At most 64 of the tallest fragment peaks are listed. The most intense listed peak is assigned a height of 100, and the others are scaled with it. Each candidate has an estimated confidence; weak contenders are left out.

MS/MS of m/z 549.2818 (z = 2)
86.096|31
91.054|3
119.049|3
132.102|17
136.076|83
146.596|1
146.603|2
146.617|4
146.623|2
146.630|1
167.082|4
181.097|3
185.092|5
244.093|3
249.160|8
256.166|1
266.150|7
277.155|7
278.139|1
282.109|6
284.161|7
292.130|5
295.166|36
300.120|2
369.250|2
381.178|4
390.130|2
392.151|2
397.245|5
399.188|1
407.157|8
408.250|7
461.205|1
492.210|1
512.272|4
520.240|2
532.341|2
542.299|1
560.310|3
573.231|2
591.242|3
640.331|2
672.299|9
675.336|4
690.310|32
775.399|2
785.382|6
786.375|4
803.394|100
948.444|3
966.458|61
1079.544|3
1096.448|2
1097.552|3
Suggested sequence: YQDPSVLYI (high)
Mods: none
Monoisotopic mass: 1096.5441 Da
Precursor error: +4.5 ppm
Intensity explained: 89%
Bonds covered: 6 of 8
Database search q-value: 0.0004
Source protein: Histone deacetylase 7 (HDAC7, Q8WUI4)
Taxon: Homo sapiens
Neutral mass: 1096.549 Da
Order not fixed by the main ion series: Y1-Q2, P4-S5
Fragment matches:
803.39	b7
136.08	Y immonium
966.46	b8
295.17	y2
690.31	b6
86.10	L/I immonium
132.10	y1
672.30	b6-H2O
407.16	b3
408.25	y3
266.15	int(PSV-H2O)
284.16	int(PSV)
277.16	y2-H2O
282.11	int(DPS-H2O)
785.38	b7-H2O
185.09	int(PS)
292.13	b2
397.25	int(PSVL)
167.08	int(PS-H2O)
786.38	b7-NH3
948.44	b8-H2O
1097.55	precursor
560.31	int(PSVLY)
244.09	int(QD)
591.24	b5
390.13	b3-NH3
775.40	a7
573.23	b5-H2O
300.12	int(DPS)
399.19	int(DPSV)

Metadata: Organism: Homo sapiens. Sample conditions: run type: fraction series; strain: SK-N-MC expressing HLA-A*02:01; material: cells; health: Ewing sarcoma; treatment: untreated; extract: HLA class I peptides (bb7.2 immunoprecipitation); fraction: 6. Which protease was used? None; the peptides were measured undigested. The mass spectrometer used for acquisition was Orbitrap Fusion.